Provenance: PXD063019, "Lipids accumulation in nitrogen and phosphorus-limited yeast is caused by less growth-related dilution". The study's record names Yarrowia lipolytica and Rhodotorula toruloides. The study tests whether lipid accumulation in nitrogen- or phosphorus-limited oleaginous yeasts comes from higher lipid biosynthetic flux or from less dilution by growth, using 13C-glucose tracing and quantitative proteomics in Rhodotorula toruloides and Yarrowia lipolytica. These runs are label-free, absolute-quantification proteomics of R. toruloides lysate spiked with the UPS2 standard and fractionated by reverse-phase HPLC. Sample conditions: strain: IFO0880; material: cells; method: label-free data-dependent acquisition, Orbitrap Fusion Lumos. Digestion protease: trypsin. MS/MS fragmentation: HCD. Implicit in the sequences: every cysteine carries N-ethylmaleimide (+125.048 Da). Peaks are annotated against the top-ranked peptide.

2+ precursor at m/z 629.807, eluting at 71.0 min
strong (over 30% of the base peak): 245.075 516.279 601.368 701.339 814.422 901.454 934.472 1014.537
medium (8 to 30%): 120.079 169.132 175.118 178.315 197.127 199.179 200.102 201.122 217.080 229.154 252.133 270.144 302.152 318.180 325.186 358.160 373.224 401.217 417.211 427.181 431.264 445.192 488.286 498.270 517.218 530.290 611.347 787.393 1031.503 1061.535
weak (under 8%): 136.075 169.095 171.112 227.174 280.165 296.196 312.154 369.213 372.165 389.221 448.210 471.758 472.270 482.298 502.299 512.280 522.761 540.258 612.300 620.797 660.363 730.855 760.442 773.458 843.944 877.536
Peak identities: 175.118 y1 +R, 517.218 y3 +CN, 701.339 y5 +AL, 814.422 y6 +L, 901.454 y7 +S, 1014.537 y8 +L, 245.075 b2 +DE, 358.160 b3 +L, 445.192 b4 +S, 427.181 b4-18, 217.080 a2, 620.797 precursor-18(2+), 201.122 int LS
Interpretation: DELSLALCNR (secure)
Mods: only the fixed ones
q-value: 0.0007
Observed mass: 1257.599 Da
Order taken from the database: D1-E2, A6-L7, C8-N9